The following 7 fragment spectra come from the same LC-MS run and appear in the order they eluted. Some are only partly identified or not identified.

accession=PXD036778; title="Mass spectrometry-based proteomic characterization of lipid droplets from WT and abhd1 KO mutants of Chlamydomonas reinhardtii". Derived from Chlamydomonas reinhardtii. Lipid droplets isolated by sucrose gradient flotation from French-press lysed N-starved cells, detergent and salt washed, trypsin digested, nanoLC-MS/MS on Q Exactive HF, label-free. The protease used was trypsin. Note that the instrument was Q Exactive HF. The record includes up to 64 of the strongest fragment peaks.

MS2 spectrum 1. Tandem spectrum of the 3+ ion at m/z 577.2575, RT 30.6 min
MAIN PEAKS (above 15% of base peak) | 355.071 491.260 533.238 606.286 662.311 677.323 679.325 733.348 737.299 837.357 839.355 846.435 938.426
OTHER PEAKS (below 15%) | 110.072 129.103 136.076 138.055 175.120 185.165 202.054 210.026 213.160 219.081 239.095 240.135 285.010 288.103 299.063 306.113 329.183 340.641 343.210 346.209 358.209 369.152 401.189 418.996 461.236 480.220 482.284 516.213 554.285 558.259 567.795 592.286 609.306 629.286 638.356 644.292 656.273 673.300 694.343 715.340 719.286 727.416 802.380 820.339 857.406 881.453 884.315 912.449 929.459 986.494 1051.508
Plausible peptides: {"AMSLNM[Dioxidation]GM[Oxidation]LASNDQAK": 0.35, "AM[Dioxidation]SLNMGM[Oxidation]LASNDQAK": 0.05}
Positional isomers that this scan does not fully resolve.
Ion assignments for the leading candidate: [(662.311, "y6"), (733.348, "y7"), (846.435, "y8"), (737.299, "b7"), (715.340, "y7-18"), (719.286, "b7-18"), (820.339, "b8-64"), (986.494, "y10-64"), (461.236, "y4"), (329.183, "y3-17"), (346.209, "y3"), (129.103, "y1-18")]

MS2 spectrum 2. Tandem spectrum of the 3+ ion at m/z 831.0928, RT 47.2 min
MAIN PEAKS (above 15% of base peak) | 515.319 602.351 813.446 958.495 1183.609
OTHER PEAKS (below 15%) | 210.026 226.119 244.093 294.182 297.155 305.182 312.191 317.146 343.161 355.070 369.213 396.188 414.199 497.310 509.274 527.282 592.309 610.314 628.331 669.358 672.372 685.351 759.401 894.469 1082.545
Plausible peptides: {"ENVAPVKSEQPQPQGAASPSALER picked at isotope +1": 0.90}
Ion assignments: [(1183.609, "y12"), (958.495, "y10"), (672.372, "y6"), (592.309, "y12^2"), (669.358, "internal PVKSEQ"), (1082.545, "b10"), (610.314, "b6"), (759.401, "y7"), (343.161, "b3"), (244.093, "b2"), (226.119, "internal QP"), (396.188, "b4-18"), (414.199, "b4"), (369.213, "internal PSAL")]

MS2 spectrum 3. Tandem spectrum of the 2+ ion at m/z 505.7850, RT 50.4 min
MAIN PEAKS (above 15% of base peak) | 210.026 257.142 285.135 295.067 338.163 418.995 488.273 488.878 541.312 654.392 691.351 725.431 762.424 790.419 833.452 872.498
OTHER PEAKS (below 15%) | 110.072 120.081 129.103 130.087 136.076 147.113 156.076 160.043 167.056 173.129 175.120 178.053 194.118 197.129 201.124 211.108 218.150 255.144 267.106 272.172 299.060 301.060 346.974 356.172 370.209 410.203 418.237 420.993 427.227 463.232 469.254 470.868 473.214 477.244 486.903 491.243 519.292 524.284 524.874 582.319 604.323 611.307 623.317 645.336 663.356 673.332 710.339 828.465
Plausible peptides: {"HFALPATPR picked at isotope +1": 0.99}
Ion assignments: [(725.431, "y7"), (872.498, "y8"), (541.312, "y5"), (257.142, "a2"), (338.163, "b3-18"), (285.135, "b2"), (654.392, "y6"), (110.072, "imm. H"), (175.120, "y1"), (255.144, "y2-17"), (120.081, "imm. F"), (524.284, "y5-17"), (356.172, "b3"), (272.172, "y2"), (469.254, "b4"), (427.227, "y4-17")]

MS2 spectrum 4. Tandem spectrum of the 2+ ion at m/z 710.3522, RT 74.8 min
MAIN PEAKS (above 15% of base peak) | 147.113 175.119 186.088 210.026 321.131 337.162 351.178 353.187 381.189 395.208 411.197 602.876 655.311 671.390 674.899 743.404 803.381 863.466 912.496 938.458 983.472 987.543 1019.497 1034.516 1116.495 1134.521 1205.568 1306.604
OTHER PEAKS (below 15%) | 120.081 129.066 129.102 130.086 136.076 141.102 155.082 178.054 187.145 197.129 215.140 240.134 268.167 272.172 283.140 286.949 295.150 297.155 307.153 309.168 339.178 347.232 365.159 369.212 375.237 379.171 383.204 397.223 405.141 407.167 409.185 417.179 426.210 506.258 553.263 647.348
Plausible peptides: {"LTADYSSEALSIK, carrying a sodium ion in place of a proton (+21.982 Da) at an undetermined site": 0.90}
Ion assignments: [(1205.568, "y11"), (1306.604, "y12"), (1134.521, "y10"), (1019.497, "y9"), (147.113, "y1"), (129.102, "y1-18"), (187.145, "a2"), (215.140, "b2"), (130.086, "y1-17"), (136.076, "imm. Y"), (347.232, "y3"), (197.129, "b2-18"), (268.167, "b3-18")]

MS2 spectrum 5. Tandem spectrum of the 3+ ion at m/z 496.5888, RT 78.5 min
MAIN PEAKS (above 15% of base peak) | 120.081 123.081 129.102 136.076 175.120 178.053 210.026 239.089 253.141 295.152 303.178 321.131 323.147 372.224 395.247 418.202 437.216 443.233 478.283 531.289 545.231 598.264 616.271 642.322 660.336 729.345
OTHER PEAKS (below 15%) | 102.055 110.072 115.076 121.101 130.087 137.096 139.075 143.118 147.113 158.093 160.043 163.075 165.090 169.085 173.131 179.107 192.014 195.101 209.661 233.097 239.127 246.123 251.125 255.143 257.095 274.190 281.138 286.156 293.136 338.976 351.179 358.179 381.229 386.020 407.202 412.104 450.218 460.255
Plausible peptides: {"[Acetyl]-TYTHALVEIDAGR": 0.85}
Ion assignments: [(418.202, "y4"), (660.336, "y6"), (616.271, "b5"), (303.178, "y3"), (531.289, "y5"), (642.322, "y6-18"), (729.345, "b6"), (545.231, "b4"), (175.120, "y1"), (598.264, "b5-18"), (136.076, "imm. Y"), (110.072, "imm. H"), (102.055, "imm. E"), (158.093, "y1-17"), (286.156, "y3-17")]

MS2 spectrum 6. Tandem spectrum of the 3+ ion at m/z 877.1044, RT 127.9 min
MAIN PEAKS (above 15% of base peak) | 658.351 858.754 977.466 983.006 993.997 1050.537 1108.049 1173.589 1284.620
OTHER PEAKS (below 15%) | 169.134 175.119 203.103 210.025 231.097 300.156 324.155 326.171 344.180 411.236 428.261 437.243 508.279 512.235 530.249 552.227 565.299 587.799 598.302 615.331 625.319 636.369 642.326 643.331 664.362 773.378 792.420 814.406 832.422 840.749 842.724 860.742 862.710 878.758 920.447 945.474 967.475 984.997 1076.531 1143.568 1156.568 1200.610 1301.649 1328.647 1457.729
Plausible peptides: {"TELADLPPELAGVQPVGFDTEPGVR with a sodium ion in place of a proton (+21.982 Da); the site is not settled": 0.90}
Ion assignments: [(1173.589, "y11"), (993.997, "y19^2"), (977.466, "y9"), (1050.537, "y20^2"), (658.351, "y6"), (1108.049, "y21^2"), (1284.620, "y12-17"), (428.261, "y4"), (1076.531, "y10"), (1301.649, "y12"), (1457.729, "y14"), (773.378, "y7"), (1143.568, "y22^2"), (984.997, "y19-18^2"), (920.447, "y8"), (231.097, "b2"), (530.249, "b5"), (1156.568, "y11-17"), (512.235, "b5-18"), (945.474, "y18^2"), (625.319, "b6-18"), (643.331, "b6"), (642.326, "y12-18^2"), (344.180, "b3"), (300.156, "internal LAD"), (411.236, "y4-17"), (203.103, "a2"), (615.331, "a6"), (326.171, "b3-18"), (175.119, "y1")]

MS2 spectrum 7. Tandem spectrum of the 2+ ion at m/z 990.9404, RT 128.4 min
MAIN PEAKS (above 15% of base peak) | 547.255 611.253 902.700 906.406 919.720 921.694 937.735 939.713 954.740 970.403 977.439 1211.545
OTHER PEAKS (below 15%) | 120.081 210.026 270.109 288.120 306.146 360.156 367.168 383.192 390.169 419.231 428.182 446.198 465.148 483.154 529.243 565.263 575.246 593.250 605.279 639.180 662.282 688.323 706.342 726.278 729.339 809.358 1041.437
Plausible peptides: {"TGETGFLSFAPFDPM[Oxidation]GM[Dioxidation]K": 0.35}
Ion assignments: [(611.253, "y5"), (906.406, "y8-64"), (970.403, "y8"), (547.255, "y5-64"), (977.439, "y9-64"), (1211.545, "y11-64"), (575.246, "b6-18"), (1041.437, "y9"), (593.250, "b6"), (662.282, "y6-64"), (706.342, "b7"), (288.120, "b3"), (306.146, "internal TGF"), (360.156, "internal PFD"), (688.323, "b7-18"), (726.278, "y6"), (428.182, "b5-18"), (565.263, "a6"), (465.148, "internal PM[Oxidation]GM[Dioxidation]"), (419.231, "internal TGFL"), (120.081, "imm. F"), (367.168, "y3"), (270.109, "b3-18")]